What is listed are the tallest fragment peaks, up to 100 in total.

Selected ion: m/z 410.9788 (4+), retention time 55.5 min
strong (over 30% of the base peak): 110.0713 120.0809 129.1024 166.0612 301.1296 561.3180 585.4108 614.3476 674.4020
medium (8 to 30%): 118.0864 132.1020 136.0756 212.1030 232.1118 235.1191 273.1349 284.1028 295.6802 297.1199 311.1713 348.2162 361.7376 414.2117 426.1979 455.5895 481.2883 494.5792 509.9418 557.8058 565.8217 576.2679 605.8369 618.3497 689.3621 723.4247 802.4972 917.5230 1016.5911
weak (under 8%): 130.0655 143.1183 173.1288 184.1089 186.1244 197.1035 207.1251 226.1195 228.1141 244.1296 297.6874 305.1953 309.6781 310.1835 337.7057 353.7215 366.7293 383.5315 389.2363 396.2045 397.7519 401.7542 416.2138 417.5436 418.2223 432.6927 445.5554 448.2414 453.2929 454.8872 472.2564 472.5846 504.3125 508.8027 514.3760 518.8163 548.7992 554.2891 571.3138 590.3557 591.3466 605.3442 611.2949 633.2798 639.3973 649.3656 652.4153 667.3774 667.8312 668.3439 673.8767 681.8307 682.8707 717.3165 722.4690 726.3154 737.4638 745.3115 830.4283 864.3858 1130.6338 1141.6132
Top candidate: IYHPNVDKLGRICL
Reliability: 99%
PTMs: none; Error: -0.4 ppm; Matched intensity: 39%; Bond coverage: 10 of 13; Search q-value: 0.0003; Organism: Homo sapiens; Residues the ladder does not order: G10-C13
Peaks accounted for: Imm-H at 110.07 | y1 at 132.10 | Imm-Y at 136.08 | internal PNV at 311.17 | y6(2+) at 337.71 | b3-18 at 396.20 | y7(2+) at 401.75 | b3 at 414.21 | internal PNVD at 426.20 | y12(3+) at 455.59 | y9(2+) at 508.80 | y13(3+) at 509.94 | y5 at 561.32 | y10(2+) at 565.82 | y11-18(2+) at 605.34 | y11-17(2+) at 605.84 | y11(2+) at 614.35 | internal PNVDKL at 667.38 | y12-18(2+) at 673.88 | y6 at 674.40 | y12(2+) at 682.87 | y7 at 802.50 | y8 at 917.52 | y9 at 1016.59 | y10 at 1130.63

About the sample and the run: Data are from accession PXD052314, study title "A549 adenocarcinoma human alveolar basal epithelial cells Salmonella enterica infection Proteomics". The study covers Escherichia coli and Homo sapiens. Sample details: strain: A549; material: cells. Enzyme: none (no digestion step). Spectra from Orbitrap Exploris 480, fragmentation method HCD.